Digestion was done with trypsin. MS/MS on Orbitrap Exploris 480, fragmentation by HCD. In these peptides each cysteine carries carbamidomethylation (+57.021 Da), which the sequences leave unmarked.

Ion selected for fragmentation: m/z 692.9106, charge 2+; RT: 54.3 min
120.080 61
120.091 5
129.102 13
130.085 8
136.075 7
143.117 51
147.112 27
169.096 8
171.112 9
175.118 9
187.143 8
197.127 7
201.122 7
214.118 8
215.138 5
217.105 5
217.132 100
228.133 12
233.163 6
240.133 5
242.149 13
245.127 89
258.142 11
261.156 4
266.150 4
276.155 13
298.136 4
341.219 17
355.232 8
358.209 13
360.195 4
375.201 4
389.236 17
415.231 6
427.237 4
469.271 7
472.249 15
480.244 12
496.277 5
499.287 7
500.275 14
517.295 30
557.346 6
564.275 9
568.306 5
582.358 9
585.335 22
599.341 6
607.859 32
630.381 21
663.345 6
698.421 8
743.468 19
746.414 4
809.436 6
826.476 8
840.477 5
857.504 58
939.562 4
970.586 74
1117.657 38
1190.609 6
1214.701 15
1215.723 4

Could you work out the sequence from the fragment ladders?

Precursor m/z 692.9106, charge 2+, neutral mass 1383.807 Da.

Here is the y series, read from the C-terminus and starting from water plus a proton (19.018):
y1 147.112: +128.094 = K
y2 276.155: +129.043 = E
y3 389.236: +113.081 = L/I
y4 517.295: +128.059 = Q
y5 630.381: +113.086 = L/I
y6 743.468: +113.087 = L/I
y7 857.504: +114.036 = N
y8 970.586: +113.082 = L/I
y9 1117.657: +147.071 = F
y10 1214.701: +97.044 = P
MH+ - last y ion: 170.11 = perhaps A + V, or G + L/I (order unknown)

b ions, from the N-terminus, starting at a proton (1.007):
b2 171.112: +170.105 = perhaps A + V, or G + L/I (order unknown)
b4 415.231: +244.119 = perhaps F + P, or L/I + M (order unknown)

These steps get as far as (170.105 Da)PFLNLLQLEK, leaving the gaps open. Any L could be I.

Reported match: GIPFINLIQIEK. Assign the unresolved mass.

The gap of 170.105 is GI, calculated 170.106.
Calculated mass 1383.813 Da; observed 1383.807 Da.

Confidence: high, 99%
Matched peaks: 147.11 (y1); 276.16 (y2); 389.24 (y3); 517.30 (y4); 630.38 (y5); 743.47 (y6); 857.50 (y7); 970.59 (y8); 1117.66 (y9); 1214.70 (y10); 607.86 (y10++); 171.11 (b2); 415.23 (b4); 129.10 (y1-H2O); 130.09 (y1-NH3); 258.14 (y2-H2O); 499.29 (y4-H2O); 500.28 (y4-NH3); 840.48 (y7-NH3); 599.34 (y10-NH3++); 143.12 (a2); 217.13 (internal PF-CO); 228.13 (internal IN); 242.15 (internal IQ); 245.13 (internal PF); 341.22 (internal INL); 355.23 (internal LIQ); 358.21 (internal IPF); 375.20 (internal FIN); 469.27 (internal NLIQ); 472.25 (internal PFIN); 585.34 (internal PFINL); 698.42 (internal PFINLI); 120.08 (imm(F))